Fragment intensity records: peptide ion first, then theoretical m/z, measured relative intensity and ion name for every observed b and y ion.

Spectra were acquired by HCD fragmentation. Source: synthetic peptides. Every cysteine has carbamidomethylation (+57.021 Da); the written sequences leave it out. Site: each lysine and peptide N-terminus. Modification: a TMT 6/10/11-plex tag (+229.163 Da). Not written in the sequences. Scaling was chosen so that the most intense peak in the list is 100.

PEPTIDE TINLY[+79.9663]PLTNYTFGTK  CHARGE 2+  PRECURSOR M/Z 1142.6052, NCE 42
331.218 = 72 (b1); 376.276 = 37 (y1);
444.302 = 37 (b2); 477.323 = 20 (y2);
534.345 = 35 (y3); 558.345 = 100 (b3);
671.429 = 43 (b4); 681.413 = 26 (y4);
782.461 = 18 (y5); 914.459 = 22 (b5);
945.524 = 9 (y6); 977.500 = 3 (y14(2+));
1059.567 = 5 (y7); 1160.615 = 6 (y8);
1370.752 = 10 (y10)

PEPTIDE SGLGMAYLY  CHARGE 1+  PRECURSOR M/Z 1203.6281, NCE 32
295.165 = 1 (y2); 317.202 = 10 (b1);
374.224 = 16 (b2); 487.308 = 29 (b3);
544.329 = 50 (b4); 675.370 = 80 (b5);
746.407 = 100 (b6); 909.470 = 90 (b7);
1022.554 = 39 (b8)

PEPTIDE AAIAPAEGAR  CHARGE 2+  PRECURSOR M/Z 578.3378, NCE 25
175.119 = 36 (y1); 246.156 = 1 (y2);
301.207 = 43 (b1); 303.178 = 100 (y3);
372.244 = 34 (b2); 485.328 = 35 (b3);
556.366 = 40 (b4); 600.310 = 17 (y6);
671.347 = 20 (y7); 724.456 = 6 (b6);
784.431 = 10 (y8); 853.498 = 27 (b7);
855.468 = 16 (y9); 910.520 = 3 (b8);
981.557 = 10 (b9)

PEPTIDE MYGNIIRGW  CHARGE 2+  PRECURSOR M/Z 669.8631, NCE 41
205.097 = 8 (y1); 262.119 = 7 (y2);
361.211 = 23 (b1); 418.220 = 8 (y3);
524.274 = 14 (b2); 531.304 = 5 (y4);
539.307 = 4 (b7(2+)); 581.295 = 20 (b3);
644.388 = 4 (y5); 695.338 = 100 (b4);
758.431 = 3 (y6); 808.422 = 34 (b5);
815.452 = 10 (y7); 921.507 = 9 (b6);
978.516 = 21 (y8)

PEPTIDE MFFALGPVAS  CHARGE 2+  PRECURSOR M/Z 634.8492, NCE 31
106.050 = 2 (y1); 177.087 = 5 (y2);
361.211 = 4 (b1); 373.208 = 7 (y4);
430.230 = 5 (y5); 508.279 = 4 (b2);
655.348 = 12 (b3); 726.385 = 47 (b4);
839.469 = 37 (b5); 896.490 = 100 (b6);
1092.611 = 3 (b8)

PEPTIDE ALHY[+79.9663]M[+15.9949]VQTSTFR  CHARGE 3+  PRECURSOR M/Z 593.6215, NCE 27
175.119 = 25 (y1); 276.179 = 19 (b3(2+));
322.187 = 7 (y2); 397.694 = 49 (b4(2+));
414.291 = 11 (b2); 423.235 = 7 (y3);
471.211 = 100 (b5(2+)); 510.267 = 21 (y4);
520.746 = 69 (b6(2+)); 551.350 = 41 (b3);
584.775 = 65 (b7(2+)); 611.315 = 75 (y5);
614.757 = 10 (y9(2+)); 635.299 = 8 (b8(2+));
739.373 = 67 (y6); 794.380 = 5 (b4);
838.442 = 27 (y7); 985.477 = 13 (y8);
1228.507 = 6 (y9)

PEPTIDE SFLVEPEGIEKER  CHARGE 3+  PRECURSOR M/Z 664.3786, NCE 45
175.119 = 35 (y1); 304.162 = 5 (y2);
317.202 = 42 (b1); 331.213 = 5 (y3(2+));
395.735 = 1 (y4(2+)); 464.271 = 86 (b2);
480.787 = 13 (y6(2+)); 577.355 = 100 (b3);
593.835 = 18 (y8(2+)); 661.419 = 9 (y3);
676.423 = 39 (b4); 790.462 = 5 (y4);
805.466 = 34 (b5); 902.518 = 1 (b6);
903.546 = 3 (y5); 960.568 = 16 (y6);
1031.561 = 11 (b7); 1088.583 = 3 (b8);
1089.610 = 7 (y7); 1186.663 = 32 (y8);
1315.706 = 7 (y9); 1414.774 = 5 (y10);
1527.858 = 1 (y11)

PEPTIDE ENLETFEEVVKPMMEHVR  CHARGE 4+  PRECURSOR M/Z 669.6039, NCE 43
175.119 = 29 (y1); 274.187 = 6 (y2);
359.213 = 24 (b1); 411.246 = 24 (y3);
450.215 = 2 (y7(2+)); 473.256 = 100 (b2);
540.289 = 6 (y4); 586.340 = 73 (b3);
628.844 = 27 (y8(2+)); 671.329 = 12 (y5);
678.378 = 32 (y9(2+)); 715.382 = 84 (b4);
727.912 = 21 (y10(2+)); 792.434 = 21 (y11(2+));
802.370 = 7 (y6); 816.430 = 48 (b5);
856.955 = 17 (y12(2+)); 899.423 = 72 (y7);
930.489 = 3 (y13(2+)); 963.498 = 12 (b6);
981.013 = 4 (y14(2+)); 1092.541 = 7 (b7);
1221.584 = 7 (b8); 1256.681 = 4 (y8)